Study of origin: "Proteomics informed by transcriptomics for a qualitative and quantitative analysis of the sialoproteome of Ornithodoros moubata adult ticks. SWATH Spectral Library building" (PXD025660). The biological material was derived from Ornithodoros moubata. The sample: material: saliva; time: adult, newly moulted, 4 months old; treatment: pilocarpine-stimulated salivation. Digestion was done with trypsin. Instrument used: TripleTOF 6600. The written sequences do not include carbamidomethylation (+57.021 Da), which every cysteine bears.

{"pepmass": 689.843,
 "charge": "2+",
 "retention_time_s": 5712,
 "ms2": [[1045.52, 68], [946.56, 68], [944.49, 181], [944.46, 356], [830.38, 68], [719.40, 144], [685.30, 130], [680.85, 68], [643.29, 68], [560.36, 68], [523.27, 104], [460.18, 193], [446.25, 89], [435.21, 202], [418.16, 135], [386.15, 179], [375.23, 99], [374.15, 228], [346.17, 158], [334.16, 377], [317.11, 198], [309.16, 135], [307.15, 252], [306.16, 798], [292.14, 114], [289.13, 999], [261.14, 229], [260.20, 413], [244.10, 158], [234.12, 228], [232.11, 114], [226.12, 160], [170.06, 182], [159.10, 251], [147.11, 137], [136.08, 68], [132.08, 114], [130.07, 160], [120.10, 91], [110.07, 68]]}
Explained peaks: y1 (147.11), a1 (159.10), y2 (260.20), a2 (306.16), b2 (334.16), y3 (375.23), internal-PQC (386.15), b3 (435.21), y4 (446.25), y9(2+) (523.27), b5-NH3 (643.29), parent-H2O(2+) (680.85), internal-PQCLAD (685.30), y6 (719.40), y7-NH3 (830.38), y8 (944.49), y9 (1045.52)
What it could be:
- WFTPQCLADLK (high, 99%)
Modifications: only the fixed ones
Share of listed intensity explained: 43%
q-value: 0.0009
Source protein: Cystatin-2 (A0A1Z5L5T0)
Observed mass: 1377.671 Da
Residues whose order the peaks leave open: W1-F2, P4-Q5, C6-L7